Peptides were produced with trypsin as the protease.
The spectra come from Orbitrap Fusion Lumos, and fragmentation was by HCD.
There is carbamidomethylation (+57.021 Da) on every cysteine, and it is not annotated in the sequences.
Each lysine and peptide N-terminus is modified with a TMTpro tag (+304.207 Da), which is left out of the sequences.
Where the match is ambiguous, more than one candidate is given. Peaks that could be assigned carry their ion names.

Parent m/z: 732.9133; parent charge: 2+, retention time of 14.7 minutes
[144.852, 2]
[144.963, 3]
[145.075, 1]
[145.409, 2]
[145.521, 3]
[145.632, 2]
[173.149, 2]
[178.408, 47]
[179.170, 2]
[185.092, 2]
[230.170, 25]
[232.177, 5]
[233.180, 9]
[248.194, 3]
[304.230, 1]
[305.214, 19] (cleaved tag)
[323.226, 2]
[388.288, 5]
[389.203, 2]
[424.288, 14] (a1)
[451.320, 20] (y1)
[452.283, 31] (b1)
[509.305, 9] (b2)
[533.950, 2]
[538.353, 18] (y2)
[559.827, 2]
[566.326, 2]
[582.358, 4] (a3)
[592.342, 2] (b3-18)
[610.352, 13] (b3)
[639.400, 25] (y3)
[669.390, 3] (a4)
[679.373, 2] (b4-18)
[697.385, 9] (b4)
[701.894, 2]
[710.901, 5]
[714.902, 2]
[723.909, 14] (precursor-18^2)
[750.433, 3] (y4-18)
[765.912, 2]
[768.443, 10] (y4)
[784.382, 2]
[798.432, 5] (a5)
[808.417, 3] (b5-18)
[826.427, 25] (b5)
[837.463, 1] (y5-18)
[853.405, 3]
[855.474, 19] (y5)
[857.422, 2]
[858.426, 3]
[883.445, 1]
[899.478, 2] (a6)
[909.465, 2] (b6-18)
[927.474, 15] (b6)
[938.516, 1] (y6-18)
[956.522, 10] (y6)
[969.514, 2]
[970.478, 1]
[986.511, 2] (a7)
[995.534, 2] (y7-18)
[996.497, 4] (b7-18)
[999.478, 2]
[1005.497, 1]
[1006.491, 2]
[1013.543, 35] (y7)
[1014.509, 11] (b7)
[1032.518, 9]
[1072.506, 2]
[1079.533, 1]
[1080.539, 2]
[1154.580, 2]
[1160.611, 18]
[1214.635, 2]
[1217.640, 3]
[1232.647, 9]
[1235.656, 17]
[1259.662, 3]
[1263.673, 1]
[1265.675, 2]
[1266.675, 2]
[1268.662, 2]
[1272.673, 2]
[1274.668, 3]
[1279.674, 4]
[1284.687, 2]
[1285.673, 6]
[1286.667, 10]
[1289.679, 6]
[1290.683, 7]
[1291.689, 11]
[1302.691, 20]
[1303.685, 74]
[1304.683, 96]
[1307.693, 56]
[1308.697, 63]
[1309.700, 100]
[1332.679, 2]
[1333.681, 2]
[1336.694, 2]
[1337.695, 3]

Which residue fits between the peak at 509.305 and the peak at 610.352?
Gap: 101.047 | Match: threonine (T) | Residue mass: 101.048

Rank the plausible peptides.
1. FGTSETSK: high

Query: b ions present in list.
b1, b2, b3, b4, b5, b6 and b7.

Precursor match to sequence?
The calculated m/z equals 732.9131; accordingly, the error equals +0.2 ppm.

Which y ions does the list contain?
y1, y2, y3, y4, y5, y6 and y7.